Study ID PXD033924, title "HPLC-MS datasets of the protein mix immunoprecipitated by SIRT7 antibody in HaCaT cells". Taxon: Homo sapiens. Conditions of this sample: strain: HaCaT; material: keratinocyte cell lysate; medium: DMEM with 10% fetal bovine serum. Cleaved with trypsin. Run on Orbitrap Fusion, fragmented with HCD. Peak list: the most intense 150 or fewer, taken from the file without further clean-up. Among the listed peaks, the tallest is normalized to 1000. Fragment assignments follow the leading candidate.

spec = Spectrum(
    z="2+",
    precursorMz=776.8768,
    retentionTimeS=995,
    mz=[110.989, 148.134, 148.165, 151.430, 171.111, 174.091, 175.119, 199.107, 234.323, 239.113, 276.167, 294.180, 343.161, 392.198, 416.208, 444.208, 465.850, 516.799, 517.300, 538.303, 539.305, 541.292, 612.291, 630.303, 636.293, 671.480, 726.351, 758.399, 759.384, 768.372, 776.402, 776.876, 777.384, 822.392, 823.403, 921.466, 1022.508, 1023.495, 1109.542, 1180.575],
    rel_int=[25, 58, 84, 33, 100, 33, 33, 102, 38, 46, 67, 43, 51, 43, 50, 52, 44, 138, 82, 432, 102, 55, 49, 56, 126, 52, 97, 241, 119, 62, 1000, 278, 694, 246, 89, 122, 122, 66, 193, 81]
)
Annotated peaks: 175.119 [y1], 276.167 [y2], 636.293 [y6], 822.392 [y8], 921.466 [y9], 1022.508 [y10], 1109.542 [y11], 1180.575 [y12], 726.351 [y15++], 199.107 [b2], 444.208 [b5], 171.111 [a2], 776.876 [p++], 343.161 [internal PSSA], 823.403 [y8 iso1]
Ranking:
* TPSSASTVSVGSSETR (prob. 0.99)
Chemical formula: C61H105N19O28; Error: +0.9 ppm; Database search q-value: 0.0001; From protein: Tumor protein 63 (TP63, Q9H3D4); Location: 619-634; Order not fixed by the main ion series: S9-V10, G11-E14